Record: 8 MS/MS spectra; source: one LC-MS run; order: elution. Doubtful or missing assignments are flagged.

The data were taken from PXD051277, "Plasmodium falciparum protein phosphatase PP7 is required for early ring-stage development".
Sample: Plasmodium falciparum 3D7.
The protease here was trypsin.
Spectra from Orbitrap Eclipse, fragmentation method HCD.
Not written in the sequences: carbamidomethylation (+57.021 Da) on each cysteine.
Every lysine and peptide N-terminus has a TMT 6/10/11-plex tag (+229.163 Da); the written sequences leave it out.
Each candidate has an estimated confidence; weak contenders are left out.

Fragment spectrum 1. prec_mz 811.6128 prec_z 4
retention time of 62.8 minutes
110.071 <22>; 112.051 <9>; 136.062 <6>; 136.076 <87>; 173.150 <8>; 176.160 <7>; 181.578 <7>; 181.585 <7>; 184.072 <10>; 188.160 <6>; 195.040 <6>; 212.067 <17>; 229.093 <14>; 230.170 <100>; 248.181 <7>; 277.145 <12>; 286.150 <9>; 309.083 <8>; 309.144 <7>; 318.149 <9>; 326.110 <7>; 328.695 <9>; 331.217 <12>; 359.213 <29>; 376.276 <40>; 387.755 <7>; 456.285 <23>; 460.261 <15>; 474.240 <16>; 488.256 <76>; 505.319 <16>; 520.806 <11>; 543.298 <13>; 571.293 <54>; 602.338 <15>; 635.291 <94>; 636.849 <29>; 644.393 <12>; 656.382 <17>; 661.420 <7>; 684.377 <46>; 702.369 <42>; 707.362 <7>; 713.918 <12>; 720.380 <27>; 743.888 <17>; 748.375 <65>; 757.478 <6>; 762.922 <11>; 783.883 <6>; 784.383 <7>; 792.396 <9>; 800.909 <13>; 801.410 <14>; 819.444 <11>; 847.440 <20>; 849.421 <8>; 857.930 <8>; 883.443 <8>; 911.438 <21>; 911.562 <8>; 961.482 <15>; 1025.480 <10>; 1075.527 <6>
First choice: EEM(ox)LYNNNNNNM(ox)MS(ph)YEHIREK
Match confidence: confident
Cleavages seen: 13 of 20
Labelled peaks: {"imm(H)": 110.071, "imm(Y)": 136.076, "int(NN)": 229.093, "cleaved tag": 230.170, "int(RE)": 286.150, "y3^2": 331.217, "b1": 359.213, "y1": 376.276, "y4^2": 387.755, "y5^2": 456.285, "a2": 460.261, "b2": 488.256, "y2": 505.319, "y6^2": 520.806, "b3-64": 571.293, "y7^2": 602.338, "b3": 635.291, "y8-98^2": 636.849, "y3-17": 644.393, "y3": 661.420, "b4-64": 684.377, "y9-98^2": 702.369, "a4": 720.380, "b4": 748.375, "y4-17": 757.478, "b5-64": 847.440, "a5": 883.443, "b5": 911.438, "y5": 911.562, "b6-64": 961.482, "b6": 1025.480, "b7-64": 1075.527}

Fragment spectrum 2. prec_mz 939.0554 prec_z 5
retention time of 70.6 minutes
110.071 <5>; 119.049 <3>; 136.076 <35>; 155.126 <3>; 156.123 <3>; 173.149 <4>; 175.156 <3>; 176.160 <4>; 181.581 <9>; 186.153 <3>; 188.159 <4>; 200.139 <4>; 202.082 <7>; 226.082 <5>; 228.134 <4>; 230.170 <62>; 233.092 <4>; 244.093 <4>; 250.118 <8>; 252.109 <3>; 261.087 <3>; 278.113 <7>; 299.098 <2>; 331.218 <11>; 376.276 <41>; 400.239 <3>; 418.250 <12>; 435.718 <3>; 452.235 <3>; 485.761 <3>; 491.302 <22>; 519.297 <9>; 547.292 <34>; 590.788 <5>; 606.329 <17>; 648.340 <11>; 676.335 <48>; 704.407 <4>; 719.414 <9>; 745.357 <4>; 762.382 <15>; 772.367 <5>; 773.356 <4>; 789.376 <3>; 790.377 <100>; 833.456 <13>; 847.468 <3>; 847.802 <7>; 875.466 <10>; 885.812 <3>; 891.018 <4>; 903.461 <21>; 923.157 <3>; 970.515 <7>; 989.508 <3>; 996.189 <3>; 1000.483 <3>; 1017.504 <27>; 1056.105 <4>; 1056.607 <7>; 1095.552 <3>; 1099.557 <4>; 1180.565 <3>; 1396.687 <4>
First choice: TSEENINYNSNNSNENSVQDKKS(ph)VEEHNIDDK
Match confidence: fairly confident
Not ruled out: TSEENINYNS(ph)NNSNENSVQDKKSVEEHNIDDK (doubtful)
Cleavages seen: 15 of 31
Labelled peaks for the leading candidate: {"imm(H)": 110.071, "imm(Y)": 136.076, "int(NI-28)": 200.139, "int(NS)": 202.082, "int(EN-18)": 226.082, "int(NI)": 228.134, "cleaved tag": 230.170, "int(EN)": 244.093, "int(NY-28)": 250.118, "int(HN)": 252.109, "int(NY)": 278.113, "b1": 331.218, "y1": 376.276, "b2-18": 400.239, "b2": 418.250, "y6^2": 485.761, "y2": 491.302, "a3": 519.297, "b3": 547.292, "y3": 606.329, "a4": 648.340, "b4": 676.335, "y4": 719.414, "a5": 762.382, "b5-18": 772.367, "b5-17": 773.356, "b5": 790.377, "y5": 833.456, "a6": 875.466, "b6": 903.461, "y6": 970.515, "a7": 989.508, "b7-17": 1000.483, "b7": 1017.504, "y12-98^2": 1056.105, "y12-98^2 13C": 1056.607, "y7": 1099.557, "b8": 1180.565, "y10-98": 1396.687}

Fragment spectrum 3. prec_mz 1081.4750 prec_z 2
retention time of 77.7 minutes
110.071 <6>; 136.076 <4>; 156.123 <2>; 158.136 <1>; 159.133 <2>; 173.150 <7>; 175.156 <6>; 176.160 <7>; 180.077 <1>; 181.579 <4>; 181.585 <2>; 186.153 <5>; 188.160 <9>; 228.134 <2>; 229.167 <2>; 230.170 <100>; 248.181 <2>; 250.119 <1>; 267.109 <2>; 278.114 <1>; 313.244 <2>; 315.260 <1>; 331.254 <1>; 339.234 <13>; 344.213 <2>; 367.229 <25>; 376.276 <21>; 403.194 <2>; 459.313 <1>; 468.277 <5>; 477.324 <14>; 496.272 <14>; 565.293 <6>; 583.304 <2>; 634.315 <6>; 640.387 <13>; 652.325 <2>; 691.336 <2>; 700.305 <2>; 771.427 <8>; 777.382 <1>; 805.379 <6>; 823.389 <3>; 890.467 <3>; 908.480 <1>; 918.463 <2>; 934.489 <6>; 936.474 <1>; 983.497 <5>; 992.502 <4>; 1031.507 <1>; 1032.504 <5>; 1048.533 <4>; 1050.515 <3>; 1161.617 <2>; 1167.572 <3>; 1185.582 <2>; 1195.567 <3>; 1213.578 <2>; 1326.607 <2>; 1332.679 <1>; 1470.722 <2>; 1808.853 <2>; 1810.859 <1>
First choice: HES(ph)S(ph)GNLNYMYTK
Match confidence: fairly confident
Not ruled out: HESS(ph)GNLNY(ph)MYTK (doubtful)
Cleavages seen: 10 of 12
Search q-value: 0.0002
Labelled peaks for the leading candidate: {"imm(H)": 110.071, "imm(Y)": 136.076, "cleaved tag": 230.170, "a1": 339.234, "b1": 367.229, "y1": 376.276, "y2-18": 459.313, "a2": 468.277, "y2": 477.324, "b2": 496.272, "b3-98": 565.293, "y3": 640.387, "y4": 771.427, "y5": 934.489, "y6-17": 1031.507, "y6": 1048.533, "y7": 1161.617, "y9": 1332.679}

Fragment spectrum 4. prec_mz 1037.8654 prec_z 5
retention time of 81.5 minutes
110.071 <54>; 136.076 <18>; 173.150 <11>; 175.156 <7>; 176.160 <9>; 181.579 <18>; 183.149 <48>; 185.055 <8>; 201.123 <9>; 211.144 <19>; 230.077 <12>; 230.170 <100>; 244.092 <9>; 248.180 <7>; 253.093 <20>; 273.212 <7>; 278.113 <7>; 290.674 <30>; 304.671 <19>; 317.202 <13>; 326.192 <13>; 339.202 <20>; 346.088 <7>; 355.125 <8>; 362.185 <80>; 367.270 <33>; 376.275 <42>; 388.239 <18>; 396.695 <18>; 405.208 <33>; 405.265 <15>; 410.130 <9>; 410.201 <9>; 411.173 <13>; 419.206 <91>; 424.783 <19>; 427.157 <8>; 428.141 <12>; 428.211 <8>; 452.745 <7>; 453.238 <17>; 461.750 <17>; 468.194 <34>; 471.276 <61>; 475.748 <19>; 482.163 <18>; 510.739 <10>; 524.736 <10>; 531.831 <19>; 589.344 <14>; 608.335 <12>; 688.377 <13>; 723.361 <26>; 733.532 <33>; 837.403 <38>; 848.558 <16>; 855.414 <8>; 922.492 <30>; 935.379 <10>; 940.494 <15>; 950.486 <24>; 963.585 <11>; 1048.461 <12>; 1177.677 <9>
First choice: SAT(ph)HDNIPIQSNDQENYDIDDDIHDNDINDM(ox)DDVDDKK
Match confidence: fairly confident
Cleavages seen: 11 of 37
Labelled peaks: {"imm(H)": 110.071, "imm(Y)": 136.076, "int(IP-28)": 183.149, "int(IP)": 211.144, "int(DN)": 230.077, "cleaved tag": 230.170, "int(DQ)": 244.092, "int(HD)": 253.093, "int(NY)": 278.113, "b4-98^2": 304.671, "b1": 317.202, "int(PIQ)": 339.202, "int(DDD)": 346.088, "b5-98^2": 362.185, "y2^2": 367.270, "y1": 376.275, "b2": 388.239, "b5^2": 411.173, "b6-98^2": 419.206, "y3^2": 424.783, "b6^2": 468.194, "b3-98": 471.276, "b7-98^2": 475.748, "int(HDND)": 482.163, "b7^2": 524.736, "y5^2": 531.831, "y6^2": 589.344, "b4-98": 608.335, "b5-98": 723.361, "y2": 733.532, "b6-98": 837.403, "y3": 848.558, "b6": 935.379, "b7-98": 950.486, "y4": 963.585, "b7": 1048.461, "y6": 1177.677}

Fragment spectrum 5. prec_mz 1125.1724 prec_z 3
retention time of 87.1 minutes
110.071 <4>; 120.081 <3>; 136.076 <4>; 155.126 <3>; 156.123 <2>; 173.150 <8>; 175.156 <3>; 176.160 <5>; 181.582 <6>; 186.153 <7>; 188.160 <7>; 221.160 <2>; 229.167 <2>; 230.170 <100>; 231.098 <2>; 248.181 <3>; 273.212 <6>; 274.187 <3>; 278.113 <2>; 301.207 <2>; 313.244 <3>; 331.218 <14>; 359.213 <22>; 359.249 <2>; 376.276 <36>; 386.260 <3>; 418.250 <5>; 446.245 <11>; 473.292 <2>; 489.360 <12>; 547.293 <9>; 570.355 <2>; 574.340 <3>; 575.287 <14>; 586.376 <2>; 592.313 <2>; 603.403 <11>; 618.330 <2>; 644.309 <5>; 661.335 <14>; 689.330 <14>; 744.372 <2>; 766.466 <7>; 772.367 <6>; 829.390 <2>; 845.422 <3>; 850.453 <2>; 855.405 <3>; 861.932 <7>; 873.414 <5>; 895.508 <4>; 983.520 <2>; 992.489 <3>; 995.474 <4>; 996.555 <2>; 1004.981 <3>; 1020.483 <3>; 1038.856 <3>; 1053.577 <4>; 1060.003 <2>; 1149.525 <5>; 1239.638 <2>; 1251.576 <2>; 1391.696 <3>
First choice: ESENM(ox)T(ph)FETKDS(ph)TDAGTEYNIK
Match confidence: doubtful
Not ruled out: ESENM(ox)TFETKDS(ph)T(ph)DAGTEYNIK (doubtful); ESENM(ox)TFET(ph)KDS(ph)TDAGTEYNIK (doubtful); ESENM(ox)T(ph)FET(ph)KDSTDAGTEYNIK (doubtful)
Labelled peaks for the leading candidate: {"imm(F)": 120.081, "imm(Y)": 136.076, "cleaved tag": 230.170, "int(ET)": 231.098, "int(YN)": 278.113, "a1": 331.218, "b1": 359.213, "y1-17": 359.249, "y1": 376.276, "a2": 418.250, "b2": 446.245, "int(KD)": 473.292, "y2": 489.360, "a3": 547.293, "int(TKD)": 574.340, "b3": 575.287, "y3-17": 586.376, "y3": 603.403, "a4": 661.335, "b4": 689.330, "y4": 766.466, "b5-64": 772.367, "y5": 895.508, "y6": 996.555, "y7": 1053.577, "y9": 1239.638}

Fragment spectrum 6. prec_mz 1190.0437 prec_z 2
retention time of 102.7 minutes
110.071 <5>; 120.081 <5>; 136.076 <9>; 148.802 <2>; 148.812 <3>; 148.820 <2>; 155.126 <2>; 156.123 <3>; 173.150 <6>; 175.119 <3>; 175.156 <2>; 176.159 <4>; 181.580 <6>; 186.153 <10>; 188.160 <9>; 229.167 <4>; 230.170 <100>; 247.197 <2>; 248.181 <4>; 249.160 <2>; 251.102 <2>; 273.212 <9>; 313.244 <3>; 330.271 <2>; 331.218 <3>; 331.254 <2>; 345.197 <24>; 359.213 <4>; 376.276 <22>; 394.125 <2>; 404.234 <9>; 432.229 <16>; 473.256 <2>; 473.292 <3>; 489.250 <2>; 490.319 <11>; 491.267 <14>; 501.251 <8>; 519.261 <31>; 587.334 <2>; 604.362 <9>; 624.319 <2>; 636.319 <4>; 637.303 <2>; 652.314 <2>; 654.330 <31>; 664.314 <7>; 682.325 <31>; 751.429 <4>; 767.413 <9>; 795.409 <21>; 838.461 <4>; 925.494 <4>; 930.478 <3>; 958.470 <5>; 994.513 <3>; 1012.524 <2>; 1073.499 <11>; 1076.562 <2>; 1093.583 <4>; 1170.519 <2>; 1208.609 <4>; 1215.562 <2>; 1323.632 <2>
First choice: DSSYLYDDVS(ph)SSFNNK
Match confidence: fairly confident
Cleavages seen: 13 of 15
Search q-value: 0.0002
Labelled peaks: {"imm(F)": 120.081, "imm(Y)": 136.076, "cleaved tag": 230.170, "int(SY)": 251.102, "b1": 345.197, "y1": 376.276, "int(YDD)": 394.125, "a2": 404.234, "b2": 432.229, "y2-17": 473.292, "y2": 490.319, "a3": 491.267, "b3-18": 501.251, "b3": 519.261, "y3-17": 587.334, "y3": 604.362, "a4": 654.330, "b4-18": 664.314, "b4": 682.325, "y4": 751.429, "a5": 767.413, "b5": 795.409, "y5": 838.461, "y6": 925.494, "a6": 930.478, "b6": 958.470, "y7-98": 994.513, "b7": 1073.499, "y8-98": 1093.583, "b8-18": 1170.519, "y9-98": 1208.609, "y10-98": 1323.632}

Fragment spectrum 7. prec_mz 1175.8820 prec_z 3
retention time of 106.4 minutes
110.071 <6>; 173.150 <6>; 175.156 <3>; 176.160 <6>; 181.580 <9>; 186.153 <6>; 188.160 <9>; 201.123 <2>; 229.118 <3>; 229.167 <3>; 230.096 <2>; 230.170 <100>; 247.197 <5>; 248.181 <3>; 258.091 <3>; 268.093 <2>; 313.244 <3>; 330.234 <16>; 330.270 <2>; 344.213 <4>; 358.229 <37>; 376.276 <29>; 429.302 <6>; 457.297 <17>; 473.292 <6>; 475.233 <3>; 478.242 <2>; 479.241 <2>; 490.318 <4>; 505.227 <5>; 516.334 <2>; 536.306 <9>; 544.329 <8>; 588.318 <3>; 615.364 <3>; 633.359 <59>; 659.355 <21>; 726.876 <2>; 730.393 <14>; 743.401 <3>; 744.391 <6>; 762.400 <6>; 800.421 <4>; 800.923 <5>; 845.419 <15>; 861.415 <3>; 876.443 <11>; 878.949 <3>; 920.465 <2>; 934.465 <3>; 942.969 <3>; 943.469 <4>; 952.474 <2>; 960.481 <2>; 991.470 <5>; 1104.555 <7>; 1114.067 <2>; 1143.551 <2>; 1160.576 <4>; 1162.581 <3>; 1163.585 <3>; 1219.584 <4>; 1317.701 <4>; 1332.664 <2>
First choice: QVSADDKDVS(ph)NSS(ph)ELLDLDNEPCK
Match confidence: tentative
Not ruled out: QVSADDKDVS(ph)NS(ph)SELLDLDNEPCK (tentative)
Labelled peaks for the leading candidate: {"int(LD-28)": 201.123, "int(LD)": 229.118, "int(PC-28)": 230.096, "cleaved tag": 230.170, "int(PC)": 258.091, "a1": 330.234, "b1": 358.229, "y1": 376.276, "a2": 429.302, "b2": 457.297, "int(DK)": 473.292, "a3": 516.334, "y2": 536.306, "b3": 544.329, "int(DDK)": 588.318, "b4": 615.364, "y3": 633.359, "b8^2": 659.355, "b5": 730.393, "b10-98^2": 743.401, "y4-18": 744.391, "y4": 762.400, "b11-98^2": 800.421, "b11-98^2 13C": 800.923, "b6": 845.419, "y5": 876.443, "y6": 991.470, "y7": 1104.555, "y8": 1219.584, "b8": 1317.701, "y9": 1332.664}

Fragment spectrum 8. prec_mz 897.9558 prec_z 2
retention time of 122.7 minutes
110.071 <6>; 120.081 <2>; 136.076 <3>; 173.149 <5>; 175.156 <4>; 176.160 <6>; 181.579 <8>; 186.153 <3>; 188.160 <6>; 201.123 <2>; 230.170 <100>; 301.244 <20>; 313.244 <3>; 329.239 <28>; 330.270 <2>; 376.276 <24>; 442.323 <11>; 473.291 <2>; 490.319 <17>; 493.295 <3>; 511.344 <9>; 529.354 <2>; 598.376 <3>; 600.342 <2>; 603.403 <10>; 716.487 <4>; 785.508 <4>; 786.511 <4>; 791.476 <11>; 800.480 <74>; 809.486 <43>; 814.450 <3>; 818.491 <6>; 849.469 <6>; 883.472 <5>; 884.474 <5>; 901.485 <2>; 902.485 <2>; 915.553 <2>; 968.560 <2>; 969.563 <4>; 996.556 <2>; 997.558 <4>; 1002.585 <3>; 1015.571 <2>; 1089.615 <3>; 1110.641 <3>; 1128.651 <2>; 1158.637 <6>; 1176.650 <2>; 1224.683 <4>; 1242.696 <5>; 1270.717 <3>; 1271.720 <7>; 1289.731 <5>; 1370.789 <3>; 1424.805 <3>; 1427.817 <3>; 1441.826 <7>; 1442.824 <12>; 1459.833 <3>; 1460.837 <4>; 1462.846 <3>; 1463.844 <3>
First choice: VLSS(ph)SES(ph)ILNK
Match confidence: leaning
Not ruled out: VLSSS(ph)ES(ph)ILNK (doubtful); VLS(ph)SSES(ph)ILNK (doubtful)
Labelled peaks for the leading candidate: {"cleaved tag": 230.170, "a1": 301.244, "b1": 329.239, "y1": 376.276, "b2": 442.323, "y2-17": 473.291, "y2": 490.319, "b3-18": 511.344, "b3": 529.354, "b4-98": 598.376, "y3": 603.403, "y4": 716.487, "y5-98": 785.508, "b6-98": 814.450}